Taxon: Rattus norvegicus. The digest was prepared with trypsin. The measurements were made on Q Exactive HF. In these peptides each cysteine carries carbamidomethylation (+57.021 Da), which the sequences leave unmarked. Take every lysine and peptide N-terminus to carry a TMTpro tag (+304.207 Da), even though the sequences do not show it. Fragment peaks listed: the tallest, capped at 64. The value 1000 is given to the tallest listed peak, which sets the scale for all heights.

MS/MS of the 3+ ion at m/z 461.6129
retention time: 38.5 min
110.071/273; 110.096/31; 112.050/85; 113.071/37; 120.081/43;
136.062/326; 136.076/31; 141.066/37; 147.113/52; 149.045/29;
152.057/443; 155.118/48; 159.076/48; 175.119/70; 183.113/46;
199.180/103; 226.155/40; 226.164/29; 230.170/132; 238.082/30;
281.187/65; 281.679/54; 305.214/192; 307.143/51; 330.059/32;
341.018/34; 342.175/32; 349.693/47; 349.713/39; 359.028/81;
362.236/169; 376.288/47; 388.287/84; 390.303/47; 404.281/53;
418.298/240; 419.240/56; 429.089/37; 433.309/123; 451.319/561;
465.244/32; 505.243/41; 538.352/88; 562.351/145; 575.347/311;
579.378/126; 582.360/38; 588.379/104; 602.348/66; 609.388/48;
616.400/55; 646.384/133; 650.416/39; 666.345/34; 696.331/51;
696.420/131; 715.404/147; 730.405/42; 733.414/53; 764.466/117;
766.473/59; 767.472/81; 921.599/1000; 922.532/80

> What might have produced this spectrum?
GVNASAQK (0.99)

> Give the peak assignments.
451.319 -> y1+, 575.347 -> b3+, 305.214 -> tag ion, 362.236 -> b1+, 715.404 -> b5-H2O+, 562.351 -> y2-NH3+, 646.384 -> b4+, 579.378 -> y2+, 433.309 -> a2+, 922.532 -> y6+, 281.679 -> y2-NH3++, 733.414 -> b5+, 650.416 -> y3+, 226.164 -> y1++

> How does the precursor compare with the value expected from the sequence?
The calculated m/z comes out at 461.6131, for an error of -0.4 ppm.